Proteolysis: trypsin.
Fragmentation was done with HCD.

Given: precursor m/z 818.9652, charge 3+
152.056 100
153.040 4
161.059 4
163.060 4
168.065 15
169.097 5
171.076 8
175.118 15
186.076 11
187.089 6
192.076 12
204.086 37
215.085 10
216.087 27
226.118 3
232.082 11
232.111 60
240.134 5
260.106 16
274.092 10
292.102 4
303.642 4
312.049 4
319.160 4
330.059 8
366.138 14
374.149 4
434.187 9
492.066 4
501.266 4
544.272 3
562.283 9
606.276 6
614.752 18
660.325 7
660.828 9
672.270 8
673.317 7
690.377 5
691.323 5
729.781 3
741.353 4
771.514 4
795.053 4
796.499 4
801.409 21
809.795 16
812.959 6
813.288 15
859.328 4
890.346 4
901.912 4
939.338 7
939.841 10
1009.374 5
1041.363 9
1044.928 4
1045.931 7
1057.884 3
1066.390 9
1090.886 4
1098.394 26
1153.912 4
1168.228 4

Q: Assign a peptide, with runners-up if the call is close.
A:
1. C[+57.0215]VNGM[+15.9949]C[+57.0215]VC[+57.0215]DDGYTGEDC[+57.0215]RDR 0.99

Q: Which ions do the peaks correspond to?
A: 232.111: a2 | 1098.394: y18^2 | 614.752: y10^2 | 260.106: b2 | 809.795: y13^2 | 175.118: y1 | 813.288: precursor-NH3^3 | 939.841: y15^2+i | 1041.363: y17^2 | 1066.390: y18-CH4SO^2 | 672.270: y11^2 | 939.338: y15^2 | 812.959: precursor-H2O^3 | 606.276: y4 | 1009.374: y17-CH4SO^2 | 374.149: b3 | 859.328: y14^2 | 303.642: y4^2 | 890.346: y7-NH3 | 729.781: y12^2

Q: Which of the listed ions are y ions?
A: y1, y4, y10, y11, y12, y13, y14, y15, y17 and y18.

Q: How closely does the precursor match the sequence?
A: The calculated value is m/z 818.9660, and the resulting error is -1.0 ppm.

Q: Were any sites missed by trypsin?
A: 1 found, after R18.